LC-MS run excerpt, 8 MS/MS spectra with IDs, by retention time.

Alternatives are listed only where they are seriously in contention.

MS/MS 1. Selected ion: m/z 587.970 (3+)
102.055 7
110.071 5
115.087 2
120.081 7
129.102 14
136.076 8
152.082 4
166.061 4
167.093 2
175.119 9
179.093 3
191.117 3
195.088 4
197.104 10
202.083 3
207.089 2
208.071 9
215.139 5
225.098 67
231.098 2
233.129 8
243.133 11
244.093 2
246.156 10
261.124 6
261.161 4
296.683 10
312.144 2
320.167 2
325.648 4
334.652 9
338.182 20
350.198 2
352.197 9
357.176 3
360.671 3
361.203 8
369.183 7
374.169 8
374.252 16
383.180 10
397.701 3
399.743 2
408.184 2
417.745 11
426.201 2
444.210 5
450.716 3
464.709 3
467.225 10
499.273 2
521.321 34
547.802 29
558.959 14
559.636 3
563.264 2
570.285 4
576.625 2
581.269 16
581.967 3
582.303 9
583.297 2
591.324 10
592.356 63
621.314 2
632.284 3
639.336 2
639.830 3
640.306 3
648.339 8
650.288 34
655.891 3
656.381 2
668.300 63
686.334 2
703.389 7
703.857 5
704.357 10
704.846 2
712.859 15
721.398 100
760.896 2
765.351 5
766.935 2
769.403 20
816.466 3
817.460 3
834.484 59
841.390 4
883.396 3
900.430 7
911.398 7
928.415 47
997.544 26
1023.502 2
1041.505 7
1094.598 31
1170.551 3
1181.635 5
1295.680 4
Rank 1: SHLENSPYLEAFKAR (0.99)
Fragment assignments: 175.119 [y(1)]; 246.156 [y(2)]; 374.252 [y(3)]; 521.321 [y(4)]; 261.161 [y(4)++]; 592.356 [y(5)]; 296.683 [y(5)++]; 721.398 [y(6)]; 361.203 [y(6)++]; 834.484 [y(7)]; 417.745 [y(7)++]; 997.544 [y(8)]; 499.273 [y(8)++]; 1094.598 [y(9)]; 547.802 [y(9)++]; 1181.635 [y(10)]; 591.324 [y(10)++]; 1295.680 [y(11)]; 648.339 [y(11)++]; 712.859 [y(12)++]; 769.403 [y(13)++]; 558.959 [y(14)+++]; 225.098 [b(2)]; 338.182 [b(3)]; 467.225 [b(4)]; 581.269 [b(5)]; 668.300 [b(6)]; 334.652 [b(6)++]; 765.351 [b(7)]; 383.180 [b(7)++]; 928.415 [b(8)]; 464.709 [b(8)++]; 1041.505 [b(9)]; 1170.551 [b(10)]; 703.389 [y(6)-H2O]; 352.197 [y(6)-H2O++]; 816.466 [y(7)-H2O]; 817.460 [y(7)-NH3]; 639.336 [y(11)-H2O++]; 639.830 [y(11)-NH3++]; 703.857 [y(12)-H2O++]; 760.896 [y(13)-NH3++]; 207.089 [b(2)-H2O]; 650.288 [b(6)-H2O]; 325.648 [b(6)-H2O++]; 197.104 [a(2)]; 640.306 [a(6)]; 581.967 [prec-H2O+++]; 202.083 [int. NS]; 215.139 [int. LE-CO]; 233.129 [int. PY-CO]; 243.133 [int. LE]; 244.093 [int. EN]; 261.124 [int. PY]; 357.176 [int. LEN]; 444.210 [int. LENS]; 102.055 [immonium E]; 110.071 [immonium H]; 120.081 [immonium F]; 136.076 [immonium Y]

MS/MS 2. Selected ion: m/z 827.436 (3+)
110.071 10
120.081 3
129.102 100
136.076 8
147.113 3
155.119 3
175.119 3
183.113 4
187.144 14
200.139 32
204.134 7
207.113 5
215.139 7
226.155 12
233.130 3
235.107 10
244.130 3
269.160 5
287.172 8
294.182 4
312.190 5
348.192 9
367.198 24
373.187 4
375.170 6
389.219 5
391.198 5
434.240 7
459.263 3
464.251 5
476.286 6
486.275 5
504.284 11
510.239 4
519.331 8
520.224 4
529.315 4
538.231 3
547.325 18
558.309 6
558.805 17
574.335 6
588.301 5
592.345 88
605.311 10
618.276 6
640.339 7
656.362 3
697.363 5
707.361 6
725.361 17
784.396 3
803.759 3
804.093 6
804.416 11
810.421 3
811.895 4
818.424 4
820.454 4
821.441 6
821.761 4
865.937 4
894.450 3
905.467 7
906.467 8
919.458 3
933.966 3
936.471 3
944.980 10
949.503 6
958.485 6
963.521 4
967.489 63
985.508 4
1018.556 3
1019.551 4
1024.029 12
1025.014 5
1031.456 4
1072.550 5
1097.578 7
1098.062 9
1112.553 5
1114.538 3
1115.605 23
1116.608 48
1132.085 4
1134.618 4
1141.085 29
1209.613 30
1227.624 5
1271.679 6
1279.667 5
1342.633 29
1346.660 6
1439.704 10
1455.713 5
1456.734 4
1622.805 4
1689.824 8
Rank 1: AKSFLPTIFEHPYEIDPKYGK (0.99)
Fragment assignments: 147.113 [y(1)]; 204.134 [y(2)]; 367.198 [y(3)]; 592.345 [y(5)]; 820.454 [y(7)]; 949.503 [y(8)]; 1112.553 [y(9)]; 1209.613 [y(10)]; 605.311 [y(10)++]; 1346.660 [y(11)]; 1622.805 [y(13)]; 811.895 [y(13)++]; 967.489 [y(16)++]; 1024.029 [y(17)++]; 1097.578 [y(18)++]; 1141.085 [y(19)++]; 803.759 [y(20)+++]; 200.139 [b(2)]; 287.172 [b(3)]; 434.240 [b(4)]; 547.325 [b(5)]; 1134.618 [b(10)]; 1271.679 [b(11)]; 944.980 [b(16)++]; 129.102 [y(1)-H2O]; 958.485 [y(16)-H2O++]; 1132.085 [y(19)-H2O++]; 183.113 [b(2)-NH3]; 269.160 [b(3)-H2O]; 529.315 [b(5)-H2O]; 1116.608 [b(10)-H2O]; 558.805 [b(10)-H2O++]; 936.471 [b(16)-NH3++]; 519.331 [a(5)]; 821.441 [prec-H2O+++]; 821.761 [prec-NH3+++]; 187.144 [int. TI-CO]; 207.113 [int. SF-CO]; 215.139 [int. TI]; 226.155 [int. PK]; 235.107 [int. SF]; 294.182 [int. LPT-H2O]; 312.190 [int. LPT]; 348.192 [int. SFL]; 389.219 [int. PKY]; 459.263 [int. FLPT]; 476.286 [int. KSFL]; 588.301 [int. PTIFE]; 618.276 [int. PYEID]; 725.361 [int. PTIFEH]; 110.071 [immonium H]; 120.081 [immonium F]; 136.076 [immonium Y]; 804.093 [y(20)+++ isotope]

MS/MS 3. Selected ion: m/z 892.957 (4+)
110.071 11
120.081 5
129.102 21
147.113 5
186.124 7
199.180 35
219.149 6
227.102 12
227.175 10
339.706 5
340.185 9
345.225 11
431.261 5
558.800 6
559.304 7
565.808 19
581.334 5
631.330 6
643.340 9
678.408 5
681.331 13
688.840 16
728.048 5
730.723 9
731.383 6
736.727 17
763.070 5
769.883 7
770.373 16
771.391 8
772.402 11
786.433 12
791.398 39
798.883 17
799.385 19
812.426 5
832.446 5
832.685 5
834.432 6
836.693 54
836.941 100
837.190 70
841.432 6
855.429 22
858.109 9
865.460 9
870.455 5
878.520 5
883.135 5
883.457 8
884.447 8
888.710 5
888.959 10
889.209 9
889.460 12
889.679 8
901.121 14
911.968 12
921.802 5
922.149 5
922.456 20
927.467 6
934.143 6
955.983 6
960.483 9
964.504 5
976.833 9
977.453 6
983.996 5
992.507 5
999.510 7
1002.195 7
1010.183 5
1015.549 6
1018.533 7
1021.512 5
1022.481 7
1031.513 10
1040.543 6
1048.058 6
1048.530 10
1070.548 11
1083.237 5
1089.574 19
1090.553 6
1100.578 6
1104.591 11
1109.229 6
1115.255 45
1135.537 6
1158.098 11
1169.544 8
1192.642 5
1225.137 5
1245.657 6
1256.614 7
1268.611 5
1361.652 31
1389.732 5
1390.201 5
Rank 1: RAVLTHLSHDMDYGILSGKLPENVMPAYDGLR (0.99)
Fragment assignments: 345.225 [y(3)]; 791.398 [y(7)]; 922.456 [y(8)]; 1021.512 [y(9)]; 1361.652 [y(12)]; 681.331 [y(12)++]; 1015.549 [y(19)++]; 678.408 [b(6)]; 339.706 [b(6)++]; 878.520 [b(8)]; 565.808 [b(10)++]; 631.330 [b(11)++]; 688.840 [b(12)++]; 770.373 [b(13)++]; 798.883 [b(14)++]; 855.429 [b(15)++]; 911.968 [b(16)++]; 983.996 [b(18)++]; 1048.058 [b(19)++]; 1104.591 [b(20)++]; 736.727 [b(20)+++]; 883.135 [b(24)+++]; 1389.732 [b(25)++]; 1268.611 [y(23)-H2O++]; 888.710 [prec-NH3++++]; 340.185 [int. LPE]; 110.071 [immonium H]; 799.385 [b(14)++ isotope]; 888.959 [prec-NH3++++ isotope]; 889.209 [prec-NH3++++ 2nd isotope]; 889.460 [prec-NH3++++ 3rd isotope]

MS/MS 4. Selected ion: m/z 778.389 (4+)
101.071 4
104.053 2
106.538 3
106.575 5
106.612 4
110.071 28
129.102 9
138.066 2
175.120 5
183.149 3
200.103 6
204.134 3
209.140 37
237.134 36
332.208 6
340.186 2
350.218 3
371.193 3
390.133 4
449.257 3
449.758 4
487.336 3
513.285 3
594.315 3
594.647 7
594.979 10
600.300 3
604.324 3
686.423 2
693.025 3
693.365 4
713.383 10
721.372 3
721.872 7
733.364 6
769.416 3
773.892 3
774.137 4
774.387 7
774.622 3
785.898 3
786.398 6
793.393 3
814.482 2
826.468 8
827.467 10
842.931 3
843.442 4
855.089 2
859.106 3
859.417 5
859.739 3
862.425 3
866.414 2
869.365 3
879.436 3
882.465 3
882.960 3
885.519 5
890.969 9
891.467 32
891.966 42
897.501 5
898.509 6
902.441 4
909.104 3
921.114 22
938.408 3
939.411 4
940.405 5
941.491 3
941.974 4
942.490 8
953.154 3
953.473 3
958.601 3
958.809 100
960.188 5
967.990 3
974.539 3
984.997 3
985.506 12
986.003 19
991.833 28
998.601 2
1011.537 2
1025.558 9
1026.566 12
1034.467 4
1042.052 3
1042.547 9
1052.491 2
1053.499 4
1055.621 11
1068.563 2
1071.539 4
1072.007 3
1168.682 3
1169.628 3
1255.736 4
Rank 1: HVIGENARVNAFANALARGDWDEAGVAMR (0.90)
Fragment assignments: 175.120 [y(1)]; 604.324 [y(6)]; 733.364 [y(7)]; 1034.467 [y(9)]; 866.414 [y(16)++]; 859.106 [y(24)+++]; 921.114 [y(26)+++]; 958.809 [y(27)+++]; 991.833 [y(28)+++]; 237.134 [b(2)]; 350.218 [b(3)]; 721.372 [b(7)]; 693.025 [b(20)+++]; 793.393 [b(22)+++]; 332.208 [b(3)-H2O]; 774.387 [b(15)-NH3++]; 209.140 [a(2)]; 693.365 [a(7)]; 773.892 [prec-H2O++++]; 774.137 [prec-NH3++++]; 104.053 [immonium M]; 110.071 [immonium H]
Further peaks fit a co-eluting peptide: TTVSIGLAQGLQAIGK, charge 2, m/z 778.95; its peaks: 204.134 [y(2)]; 686.423 [y(7)]; 814.482 [y(8)]; 885.519 [y(9)]; 998.601 [y(10)]; 1055.621 [y(11)]; 1255.736 [y(13)]

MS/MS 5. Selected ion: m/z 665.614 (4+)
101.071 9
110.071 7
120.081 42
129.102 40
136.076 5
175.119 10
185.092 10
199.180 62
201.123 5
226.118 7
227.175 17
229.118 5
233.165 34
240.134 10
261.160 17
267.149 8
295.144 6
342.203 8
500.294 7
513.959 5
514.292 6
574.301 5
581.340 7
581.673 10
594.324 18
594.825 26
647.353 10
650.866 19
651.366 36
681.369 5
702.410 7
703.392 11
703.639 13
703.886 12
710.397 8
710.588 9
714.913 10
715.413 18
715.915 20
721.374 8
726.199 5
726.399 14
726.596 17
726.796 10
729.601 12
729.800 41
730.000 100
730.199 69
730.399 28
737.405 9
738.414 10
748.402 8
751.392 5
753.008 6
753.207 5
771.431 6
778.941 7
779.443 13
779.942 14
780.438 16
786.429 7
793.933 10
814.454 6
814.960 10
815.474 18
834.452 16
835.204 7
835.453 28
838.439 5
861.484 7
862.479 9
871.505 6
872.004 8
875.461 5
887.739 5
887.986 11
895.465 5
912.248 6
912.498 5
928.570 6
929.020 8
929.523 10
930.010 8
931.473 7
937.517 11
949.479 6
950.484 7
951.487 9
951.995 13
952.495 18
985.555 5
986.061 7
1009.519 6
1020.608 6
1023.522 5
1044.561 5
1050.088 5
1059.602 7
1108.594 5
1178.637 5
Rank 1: FLFFLNKYPSNTQMLLDLKQKA (0.90)
Fragment assignments: 702.410 [y(6)]; 928.570 [y(8)]; 1059.602 [y(9)]; 793.933 [y(14)++]; 875.461 [y(15)++]; 751.392 [y(19)+++]; 261.160 [b(2)]; 201.123 [y(2)-NH3]; 1044.561 [y(18)-NH3++]; 233.165 [a(2)]; 101.071 [immonium Q]; 120.081 [immonium F]; 136.076 [immonium Y]
Further peaks fit a co-eluting peptide: RIPADQVDQLLTPIFDR, charge 3, m/z 666.37; its peaks: 175.119 [y(1)]; 647.353 [y(5)]; 681.369 [b(6)]; 861.484 [y(7)]; 1023.522 [b(9)]

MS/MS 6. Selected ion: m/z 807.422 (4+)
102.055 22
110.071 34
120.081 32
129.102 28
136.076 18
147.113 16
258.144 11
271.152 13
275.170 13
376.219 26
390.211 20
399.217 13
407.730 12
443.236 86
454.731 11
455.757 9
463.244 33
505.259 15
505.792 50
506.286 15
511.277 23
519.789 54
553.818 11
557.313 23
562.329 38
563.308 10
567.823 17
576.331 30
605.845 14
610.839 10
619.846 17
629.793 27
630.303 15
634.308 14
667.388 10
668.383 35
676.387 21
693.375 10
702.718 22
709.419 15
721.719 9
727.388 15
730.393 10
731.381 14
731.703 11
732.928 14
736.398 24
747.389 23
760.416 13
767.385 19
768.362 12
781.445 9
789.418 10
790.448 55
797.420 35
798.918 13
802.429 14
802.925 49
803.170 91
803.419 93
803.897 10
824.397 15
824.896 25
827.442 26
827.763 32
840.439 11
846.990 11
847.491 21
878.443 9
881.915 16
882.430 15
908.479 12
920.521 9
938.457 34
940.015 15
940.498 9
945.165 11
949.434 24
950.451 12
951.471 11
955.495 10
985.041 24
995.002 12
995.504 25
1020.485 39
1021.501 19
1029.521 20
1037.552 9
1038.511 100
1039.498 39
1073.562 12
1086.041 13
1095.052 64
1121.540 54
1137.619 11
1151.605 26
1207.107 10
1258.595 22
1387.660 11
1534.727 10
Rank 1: NRTAPKEQLLSLLDIFEHTASDLEETQK (0.99)
Fragment assignments: 147.113 [y(1)]; 275.170 [y(2)]; 376.219 [y(3)]; 505.259 [y(4)]; 634.308 [y(5)]; 747.389 [y(6)]; 949.434 [y(8)]; 1020.485 [y(9)]; 1121.540 [y(10)]; 1258.595 [y(11)]; 629.793 [y(11)++]; 1534.727 [y(13)]; 824.397 [y(14)++]; 881.915 [y(15)++]; 938.457 [y(16)++]; 995.002 [y(17)++]; 1038.511 [y(18)++]; 1095.052 [y(19)++]; 1151.605 [y(20)++]; 271.152 [b(2)]; 443.236 [b(4)]; 668.383 [b(6)]; 797.420 [b(7)]; 399.217 [b(7)++]; 463.244 [b(8)++]; 519.789 [b(9)++]; 576.331 [b(10)++]; 619.846 [b(11)++]; 676.387 [b(12)++]; 732.928 [b(13)++]; 790.448 [b(14)++]; 846.990 [b(15)++]; 920.521 [b(16)++]; 985.041 [b(17)++]; 702.718 [b(18)+++]; 736.398 [b(19)+++]; 827.442 [b(22)+++]; 129.102 [y(1)-H2O]; 258.144 [y(2)-NH3]; 1029.521 [y(18)-H2O++]; 1086.041 [y(19)-H2O++]; 1207.107 [y(21)-NH3++]; 390.211 [b(7)-H2O++]; 454.731 [b(8)-NH3++]; 511.277 [b(9)-NH3++]; 567.823 [b(10)-NH3++]; 610.839 [b(11)-H2O++]; 667.388 [b(12)-H2O++]; 781.445 [b(14)-H2O++]; 802.925 [prec-H2O++++]; 803.170 [prec-NH3++++]; 102.055 [immonium E]; 110.071 [immonium H]; 120.081 [immonium F]; 803.419 [prec-NH3++++ isotope]; 824.896 [y(14)++ isotope]; 847.491 [b(15)++ isotope]; 995.504 [y(17)++ isotope]

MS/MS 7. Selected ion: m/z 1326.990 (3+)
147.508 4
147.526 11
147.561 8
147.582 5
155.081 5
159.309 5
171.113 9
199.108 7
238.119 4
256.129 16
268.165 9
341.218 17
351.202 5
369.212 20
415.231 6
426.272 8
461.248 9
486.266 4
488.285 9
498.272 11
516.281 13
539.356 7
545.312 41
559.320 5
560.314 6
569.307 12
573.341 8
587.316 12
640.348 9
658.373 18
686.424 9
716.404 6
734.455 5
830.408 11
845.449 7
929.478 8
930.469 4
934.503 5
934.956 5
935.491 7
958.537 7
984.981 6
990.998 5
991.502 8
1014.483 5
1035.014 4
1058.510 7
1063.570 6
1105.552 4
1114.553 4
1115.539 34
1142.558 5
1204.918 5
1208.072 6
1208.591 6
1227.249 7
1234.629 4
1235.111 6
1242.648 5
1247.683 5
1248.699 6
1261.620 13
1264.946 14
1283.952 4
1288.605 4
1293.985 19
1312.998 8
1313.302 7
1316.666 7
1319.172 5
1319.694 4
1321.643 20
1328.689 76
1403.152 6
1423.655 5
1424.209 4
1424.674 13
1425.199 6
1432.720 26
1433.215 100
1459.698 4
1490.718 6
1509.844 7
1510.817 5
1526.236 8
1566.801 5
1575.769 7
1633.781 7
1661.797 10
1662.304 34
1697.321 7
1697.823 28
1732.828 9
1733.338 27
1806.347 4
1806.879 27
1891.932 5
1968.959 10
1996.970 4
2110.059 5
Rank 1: TPGLFAAGDVADPHYRQAISSAGMGCSAAIEAERYLLGL (0.90)
Fragment assignments: 734.455 [y(6)]; 1063.570 [y(9)]; 1247.683 [y(11)]; 1432.720 [y(27)++]; 199.108 [b(2)]; 256.129 [b(3)]; 369.212 [b(4)]; 516.281 [b(5)]; 587.316 [b(6)]; 830.408 [b(9)]; 929.478 [b(10)]; 1115.539 [b(12)]; 990.998 [b(19)++]; 1806.879 [y(18)-H2O]; 1424.209 [y(27)-NH3++]; 238.119 [b(3)-H2O]; 351.202 [b(4)-H2O]; 498.272 [b(5)-H2O]; 569.307 [b(6)-H2O]; 640.348 [b(7)-H2O]; 171.113 [a(2)]; 341.218 [a(4)]; 488.285 [a(5)]; 559.320 [a(6)]; 268.165 [int. PGL]; 415.231 [int. PGLF]; 486.266 [int. PGLFA]; 991.502 [b(19)++ isotope]
Further peaks fit a co-eluting peptide: MNIGVLNSGGDSPGLNAVIEGVVGAASR, charge 2, m/z 1327.69; its peaks: 461.248 [y(5)]; 560.314 [y(6)]; 716.404 [y(8)]; 845.449 [y(9)]; 1509.844 [y(16)]

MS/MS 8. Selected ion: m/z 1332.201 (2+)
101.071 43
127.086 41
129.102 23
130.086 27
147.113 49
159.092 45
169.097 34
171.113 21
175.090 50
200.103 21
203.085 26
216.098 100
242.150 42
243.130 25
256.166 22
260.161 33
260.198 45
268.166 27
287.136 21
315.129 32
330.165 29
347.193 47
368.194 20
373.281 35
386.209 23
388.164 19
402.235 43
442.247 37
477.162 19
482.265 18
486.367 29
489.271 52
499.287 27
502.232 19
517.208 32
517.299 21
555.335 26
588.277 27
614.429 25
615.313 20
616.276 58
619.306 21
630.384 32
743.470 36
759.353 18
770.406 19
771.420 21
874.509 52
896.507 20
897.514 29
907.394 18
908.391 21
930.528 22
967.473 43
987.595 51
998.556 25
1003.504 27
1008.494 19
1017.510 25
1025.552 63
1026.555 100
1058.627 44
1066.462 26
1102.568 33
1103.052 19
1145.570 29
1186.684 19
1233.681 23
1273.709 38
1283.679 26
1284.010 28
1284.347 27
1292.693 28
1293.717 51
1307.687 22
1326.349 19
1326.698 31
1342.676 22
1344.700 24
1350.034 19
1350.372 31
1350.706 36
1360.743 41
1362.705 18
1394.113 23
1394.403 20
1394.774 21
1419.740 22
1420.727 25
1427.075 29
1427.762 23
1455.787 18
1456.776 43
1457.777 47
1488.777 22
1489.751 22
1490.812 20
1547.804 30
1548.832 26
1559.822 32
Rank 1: ILNYDVVADLGAGEGFVSQLISPSAK (0.90)
Fragment assignments: 147.113 [y(1)]; 402.235 [y(4)]; 489.271 [y(5)]; 930.528 [y(9)]; 1233.681 [y(12)]; 1362.705 [y(13)]; 1419.740 [y(14)]; 1490.812 [y(15)]; 1547.804 [y(16)]; 619.306 [b(5)]; 1003.504 [b(9)]; 129.102 [y(1)-H2O]; 130.086 [y(1)-NH3]; 1344.700 [y(13)-H2O]; 1283.679 [b(13)-H2O]; 101.071 [immonium Q]
Further peaks fit a co-eluting peptide: AALWLQGREPGLYTMEDVLGLSQL, charge 2, m/z 1330.69; its peaks: 256.166 [b(3)]; 260.161 [y(2)]; 347.193 [y(3)]; 442.247 [b(4)]; 517.299 [y(5)]; 630.384 [y(6)]; 896.507 [b(8)]; 1025.552 [b(9)]

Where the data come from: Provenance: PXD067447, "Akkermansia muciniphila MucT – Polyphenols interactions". The sample was prepared from Akkermansia muciniphila ATCC BAA-835. Recorded for this sample: strain: MucT (ATCC BAA-835); material: cells; medium: basal medium; treatment: vehicle control; time: 12 h. Digestion protease: trypsin. Acquisition: HCD on Orbitrap Exploris 480.